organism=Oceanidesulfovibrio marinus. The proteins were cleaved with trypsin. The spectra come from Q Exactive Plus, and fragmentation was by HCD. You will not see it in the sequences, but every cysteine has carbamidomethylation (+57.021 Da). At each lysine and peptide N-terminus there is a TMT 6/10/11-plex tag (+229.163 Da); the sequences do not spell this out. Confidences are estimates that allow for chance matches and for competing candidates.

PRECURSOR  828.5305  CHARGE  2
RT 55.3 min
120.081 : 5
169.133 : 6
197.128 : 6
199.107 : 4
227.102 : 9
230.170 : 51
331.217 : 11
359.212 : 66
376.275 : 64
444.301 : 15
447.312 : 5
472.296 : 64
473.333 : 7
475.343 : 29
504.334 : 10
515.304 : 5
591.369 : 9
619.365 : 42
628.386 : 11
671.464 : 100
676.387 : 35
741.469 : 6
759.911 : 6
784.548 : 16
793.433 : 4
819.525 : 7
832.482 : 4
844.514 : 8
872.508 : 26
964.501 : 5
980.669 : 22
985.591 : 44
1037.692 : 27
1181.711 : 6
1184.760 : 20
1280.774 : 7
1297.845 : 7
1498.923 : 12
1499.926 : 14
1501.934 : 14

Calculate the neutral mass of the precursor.
Multiplying (m/z − 1.00728) by 2 gives a neutral mass of 1655.046 Da.

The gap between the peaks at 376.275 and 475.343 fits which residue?
The step is 99.068; valine (V) has residue mass 99.068 and matches it.

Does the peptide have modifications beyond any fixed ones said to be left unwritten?
No reportable modification.

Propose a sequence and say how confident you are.
EIFGPVLPVVK - 0.99

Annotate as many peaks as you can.
mz,ion
120.081,imm(F)
169.133,int(PV-CO)
197.128,int(PV)
230.170,tag ion
331.217,a1
359.212,b1
376.275,y1
444.301,a2
472.296,b2
475.343,y2
591.369,a3
619.365,b3
671.464,y4
676.387,b4
784.548,y5
819.525,parent-H2O++
844.514,a6
872.508,b6
980.669,y7
985.591,b7
1037.692,y8
1181.711,b9
1184.760,y9
1280.774,b10
1297.845,y10
Another precursor seems to contribute: GEVLIQNCPVDSM(+15.99)EAVLAPFEEMGAK, charge 4, m/z 827.92; its peaks: y2 447.312, y3 504.334, b3 515.304, b4 628.386, b5 741.469